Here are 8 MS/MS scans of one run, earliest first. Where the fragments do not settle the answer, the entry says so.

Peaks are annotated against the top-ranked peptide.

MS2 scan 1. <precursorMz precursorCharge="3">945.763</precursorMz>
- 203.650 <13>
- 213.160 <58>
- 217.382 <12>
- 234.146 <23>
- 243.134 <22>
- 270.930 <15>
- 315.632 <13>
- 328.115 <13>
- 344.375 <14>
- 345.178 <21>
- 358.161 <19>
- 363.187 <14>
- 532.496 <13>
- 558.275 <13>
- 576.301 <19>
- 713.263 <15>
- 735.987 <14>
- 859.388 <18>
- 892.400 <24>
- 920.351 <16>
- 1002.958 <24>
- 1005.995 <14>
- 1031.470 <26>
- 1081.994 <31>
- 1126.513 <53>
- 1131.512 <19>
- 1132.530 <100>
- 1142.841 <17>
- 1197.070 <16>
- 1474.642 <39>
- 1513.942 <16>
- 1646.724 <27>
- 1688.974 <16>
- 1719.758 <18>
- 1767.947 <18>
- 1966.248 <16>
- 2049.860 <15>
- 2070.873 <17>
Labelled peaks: 234.146 -> y2, 363.187 -> y3, 576.301 -> y5, 892.400 -> y8, 1126.513 -> y10, 1474.642 -> y14, 1646.724 -> y16, 859.388 -> y17(2+), 1002.958 -> y20(2+), 1031.470 -> y21(2+), 1081.994 -> y22(2+), 213.160 -> b2, 558.275 -> b5, 345.178 -> y3-H2O, 243.134 -> internal-LE, 358.161 -> internal-LED
Peptide call: VLEDTDTGSSIATASSSSPHSNDNVESK, 90%
Molecular formula: C113H183N33O52
Taxon: Sparus aurata
Neutral mass: 2834.267 Da

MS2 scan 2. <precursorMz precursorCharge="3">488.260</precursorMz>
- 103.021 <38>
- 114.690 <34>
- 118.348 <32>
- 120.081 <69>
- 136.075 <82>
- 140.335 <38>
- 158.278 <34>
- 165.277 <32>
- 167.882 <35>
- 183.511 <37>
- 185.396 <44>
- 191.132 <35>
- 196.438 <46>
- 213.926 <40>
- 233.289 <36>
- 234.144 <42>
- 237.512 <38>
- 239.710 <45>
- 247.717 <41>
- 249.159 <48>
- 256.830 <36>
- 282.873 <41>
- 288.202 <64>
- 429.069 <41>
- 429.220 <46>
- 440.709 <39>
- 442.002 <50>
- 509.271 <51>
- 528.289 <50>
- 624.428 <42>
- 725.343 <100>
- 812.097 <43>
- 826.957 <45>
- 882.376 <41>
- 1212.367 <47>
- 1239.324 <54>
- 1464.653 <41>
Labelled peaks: 234.144 -> y2, 509.271 -> y5, 725.343 -> y7, 429.220 -> b4, 528.289 -> b5, 120.081 -> immonium F
Peptide call: TGNRVPITDAFGSK, 90%
Molecular formula: C63H103N19O21
Taxon: Sparus aurata
Neutral mass: 1461.758 Da

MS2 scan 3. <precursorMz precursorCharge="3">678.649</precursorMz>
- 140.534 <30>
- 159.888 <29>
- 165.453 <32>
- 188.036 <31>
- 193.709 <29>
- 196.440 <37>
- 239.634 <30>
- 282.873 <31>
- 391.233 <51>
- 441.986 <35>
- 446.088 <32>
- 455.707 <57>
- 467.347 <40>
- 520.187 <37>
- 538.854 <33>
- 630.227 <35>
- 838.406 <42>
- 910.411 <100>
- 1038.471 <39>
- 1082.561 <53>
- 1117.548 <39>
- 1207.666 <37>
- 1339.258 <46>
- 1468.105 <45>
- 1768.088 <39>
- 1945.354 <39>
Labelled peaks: 391.233 -> y3, 910.411 -> y7, 455.707 -> y7(2+), 1038.471 -> y9, 838.406 -> b8, 520.187 -> internal-PC(cam)DF
Peptide call: IVHTTDGNSAGAPC(cam)DFPFK, 60%
Neutral mass: 2032.925 Da

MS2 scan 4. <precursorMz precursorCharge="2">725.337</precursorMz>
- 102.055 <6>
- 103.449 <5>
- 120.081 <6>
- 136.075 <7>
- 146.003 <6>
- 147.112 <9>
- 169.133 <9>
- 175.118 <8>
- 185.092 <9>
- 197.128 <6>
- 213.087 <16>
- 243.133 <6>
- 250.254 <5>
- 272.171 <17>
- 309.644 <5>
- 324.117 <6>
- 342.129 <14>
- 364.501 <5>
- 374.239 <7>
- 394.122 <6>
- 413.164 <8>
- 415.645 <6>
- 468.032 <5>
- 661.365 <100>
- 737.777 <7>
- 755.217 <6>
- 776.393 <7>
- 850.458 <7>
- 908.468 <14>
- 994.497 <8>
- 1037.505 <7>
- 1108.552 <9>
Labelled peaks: 147.112 -> y1, 374.239 -> y3, 908.468 -> y7, 1037.505 -> y8, 1108.552 -> y9, 213.087 -> b2, 342.129 -> b3, 413.164 -> b4, 324.117 -> b3-H2O, 185.092 -> a2, 102.055 -> immonium E, 136.075 -> immonium Y
Peptide call: DPEAEYEIENLK, 99%
Molecular formula: C63H96N14O25
Taxon: Sparus aurata
Neutral mass: 1448.659 Da

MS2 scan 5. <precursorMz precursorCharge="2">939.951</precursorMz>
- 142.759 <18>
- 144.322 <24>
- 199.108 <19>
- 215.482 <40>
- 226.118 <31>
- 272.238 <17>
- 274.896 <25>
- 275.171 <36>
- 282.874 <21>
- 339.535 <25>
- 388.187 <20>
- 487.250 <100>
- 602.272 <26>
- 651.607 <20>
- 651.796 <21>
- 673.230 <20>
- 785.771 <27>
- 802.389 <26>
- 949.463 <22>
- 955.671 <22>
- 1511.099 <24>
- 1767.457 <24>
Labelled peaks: 275.171 -> y3, 487.250 -> y5, 602.272 -> y6, 802.389 -> y8, 949.463 -> y9
Peptide call: NSPQTAAM(ox)LFTVDPDAGK, 90%
Molecular formula: C80H127N21O29S
Taxon: Sparus aurata
Neutral mass: 1877.887 Da

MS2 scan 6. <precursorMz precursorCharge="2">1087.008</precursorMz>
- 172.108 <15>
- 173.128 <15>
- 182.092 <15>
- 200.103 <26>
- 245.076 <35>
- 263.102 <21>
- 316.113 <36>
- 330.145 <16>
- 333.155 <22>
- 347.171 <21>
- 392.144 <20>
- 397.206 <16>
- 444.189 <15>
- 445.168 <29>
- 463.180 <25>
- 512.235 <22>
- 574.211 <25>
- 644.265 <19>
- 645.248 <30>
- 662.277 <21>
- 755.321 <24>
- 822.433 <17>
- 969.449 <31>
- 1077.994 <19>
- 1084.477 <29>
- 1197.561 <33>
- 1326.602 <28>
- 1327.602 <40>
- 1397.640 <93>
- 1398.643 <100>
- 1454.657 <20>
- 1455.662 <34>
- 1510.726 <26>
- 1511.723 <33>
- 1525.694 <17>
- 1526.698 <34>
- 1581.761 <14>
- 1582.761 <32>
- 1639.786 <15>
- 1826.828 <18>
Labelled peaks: 397.206 -> y3, 512.235 -> y4, 755.321 -> y6, 969.449 -> y8, 1084.477 -> y9, 1197.561 -> y10, 1326.602 -> y11, 1397.640 -> y12, 1510.726 -> y13, 1581.761 -> y14, 200.103 -> b2, 347.171 -> b3, 662.277 -> b6, 182.092 -> b2-H2O, 330.145 -> b3-NH3, 444.189 -> b4-H2O, 445.168 -> b4-NH3, 574.211 -> b5-NH3, 644.265 -> b6-H2O, 645.248 -> b6-NH3, 172.108 -> a2, 1077.994 -> p-NH3(2+), 245.076 -> internal-DE, 263.102 -> internal-FD, 316.113 -> internal-DEA, 392.144 -> internal-FDE, 463.180 -> internal-AFDE, 1327.602 -> y11 iso1, 1398.643 -> y12 iso1, 1511.723 -> y13 iso1, 1582.761 -> y14 iso1
Peptide call: QAFDEAIAELDTLNEDSYK selected as M+1, 90%
Molecular formula: C94H142N22O37
Neutral mass: 2172.001 Da (M+1 peak)

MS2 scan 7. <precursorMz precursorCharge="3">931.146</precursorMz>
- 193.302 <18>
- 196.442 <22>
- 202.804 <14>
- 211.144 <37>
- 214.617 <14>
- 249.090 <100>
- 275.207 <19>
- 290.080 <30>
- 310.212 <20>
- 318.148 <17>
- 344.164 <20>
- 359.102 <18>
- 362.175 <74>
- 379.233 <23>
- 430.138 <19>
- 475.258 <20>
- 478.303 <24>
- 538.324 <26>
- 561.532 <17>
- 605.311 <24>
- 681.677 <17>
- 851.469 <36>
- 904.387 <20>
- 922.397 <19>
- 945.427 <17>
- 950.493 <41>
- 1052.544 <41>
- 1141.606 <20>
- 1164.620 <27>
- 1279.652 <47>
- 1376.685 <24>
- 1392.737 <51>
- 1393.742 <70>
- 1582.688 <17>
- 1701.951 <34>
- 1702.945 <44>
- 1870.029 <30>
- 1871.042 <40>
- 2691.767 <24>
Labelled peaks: 275.207 -> y2, 950.493 -> y8, 1164.620 -> y10, 1279.652 -> y11, 1392.737 -> y12, 1701.951 -> y15, 851.469 -> y15(2+), 1870.029 -> y17, 249.090 -> b2, 362.175 -> b3, 475.258 -> b4, 922.397 -> b8, 344.164 -> b3-H2O, 904.387 -> b8-H2O, 211.144 -> internal-PL, 290.080 -> internal-C(cam)E, 310.212 -> internal-PLV, 379.233 -> internal-PAPL, 478.303 -> internal-PAPLV, 538.324 -> internal-PLVLD, 1393.742 -> y12 iso1, 1702.945 -> y15 iso1, 1871.042 -> y17 iso1
Peptide call: M(ox)TLLC(cam)ESAPAPLVLDLTGDLENFKK, 90%
Molecular formula: C123H203N29O40S2
Taxon: Sparus aurata
Neutral mass: 2790.416 Da

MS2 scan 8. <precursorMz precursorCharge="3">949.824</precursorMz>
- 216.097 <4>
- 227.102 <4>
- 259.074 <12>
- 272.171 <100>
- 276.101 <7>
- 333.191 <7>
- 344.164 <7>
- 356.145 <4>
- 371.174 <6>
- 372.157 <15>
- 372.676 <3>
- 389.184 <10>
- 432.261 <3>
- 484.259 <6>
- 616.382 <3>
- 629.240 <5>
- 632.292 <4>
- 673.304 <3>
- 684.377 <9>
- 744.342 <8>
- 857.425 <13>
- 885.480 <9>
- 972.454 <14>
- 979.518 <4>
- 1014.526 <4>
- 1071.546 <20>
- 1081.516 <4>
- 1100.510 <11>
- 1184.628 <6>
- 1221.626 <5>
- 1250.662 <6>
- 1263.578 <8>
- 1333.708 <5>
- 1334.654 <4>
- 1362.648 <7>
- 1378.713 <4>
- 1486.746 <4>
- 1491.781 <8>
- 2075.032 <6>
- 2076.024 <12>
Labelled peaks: 272.171 -> y2, 979.518 -> y9, 1378.713 -> y13, 1491.781 -> y14, 276.101 -> b2, 389.184 -> b3, 1221.626 -> y23-NH3(2+), 259.074 -> b2-NH3, 371.174 -> b3-H2O, 372.157 -> b3-NH3, 484.259 -> b4-H2O, 227.102 -> internal-PE, 356.145 -> internal-PEE, 629.240 -> internal-PEESAD
Peptide call: QM(ox)LLPEESADLLLEAQAATGHIIDPR, 60%
Neutral mass: 2846.450 Da
Another precursor seems to contribute: RAEMANAIDQYVSNTIGEGPDLAVWK, 3+, precursor 950.14. Ions: 333.191 -> y2, 432.261 -> y3, 616.382 -> y5, 673.304 -> b6, 744.342 -> b7, 857.425 -> b8, 885.480 -> y8, 972.454 -> b9, 1014.526 -> y9, 1071.546 -> y10, 1100.510 -> b10, 1184.628 -> y11, 1263.578 -> b11, 1362.648 -> b12, 1486.746 -> y14

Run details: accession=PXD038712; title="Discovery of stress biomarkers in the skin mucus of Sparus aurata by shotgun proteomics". Species: Sparus aurata. Sample conditions: material: skin mucus; treatment: hypoxia. The digesting enzyme was trypsin. MS used: Q Exactive.